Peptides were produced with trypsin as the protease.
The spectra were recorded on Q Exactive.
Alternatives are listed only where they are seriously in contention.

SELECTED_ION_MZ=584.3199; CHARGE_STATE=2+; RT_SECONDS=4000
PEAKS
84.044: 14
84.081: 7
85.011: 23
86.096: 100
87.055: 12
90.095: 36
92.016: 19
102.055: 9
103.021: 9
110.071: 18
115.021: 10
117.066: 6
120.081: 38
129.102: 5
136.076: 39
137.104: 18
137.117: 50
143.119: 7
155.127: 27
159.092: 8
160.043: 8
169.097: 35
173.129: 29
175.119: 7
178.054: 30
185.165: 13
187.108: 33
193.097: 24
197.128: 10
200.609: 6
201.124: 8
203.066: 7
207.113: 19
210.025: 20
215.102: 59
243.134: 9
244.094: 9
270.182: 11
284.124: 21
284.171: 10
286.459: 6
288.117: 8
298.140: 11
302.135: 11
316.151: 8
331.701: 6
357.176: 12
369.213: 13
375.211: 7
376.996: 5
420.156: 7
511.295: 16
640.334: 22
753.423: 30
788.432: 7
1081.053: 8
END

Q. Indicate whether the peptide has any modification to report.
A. Yes, this peptide has a heavy SILAC label on K10.

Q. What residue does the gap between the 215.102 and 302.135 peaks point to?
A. Observed difference: 87.033. Matching residue: serine (S). Residue mass: 87.032.

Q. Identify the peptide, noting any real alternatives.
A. VDSLLENLEK[Label:13C(6)15N(2)] [confident, 99%]

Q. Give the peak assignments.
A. y1 at 155.127, y2 at 284.171, y4 at 511.295, y5 at 640.334, y6 at 753.423, b2 at 215.102, b3 at 302.135, y1-H2O at 137.117, b3-H2O at 284.124, a2 at 187.108, internal DSL-H2O at 298.140, internal DSL at 316.151, internal LEN at 357.176, Imm-E-H2O at 84.044, Imm-L/I at 86.096, Imm-N at 87.055, Imm-E at 102.055

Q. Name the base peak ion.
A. For m/z 86.096, the assignment is Imm-L/I: the immonium ion of leucine or isoleucine.

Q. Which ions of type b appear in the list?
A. b2 and b3.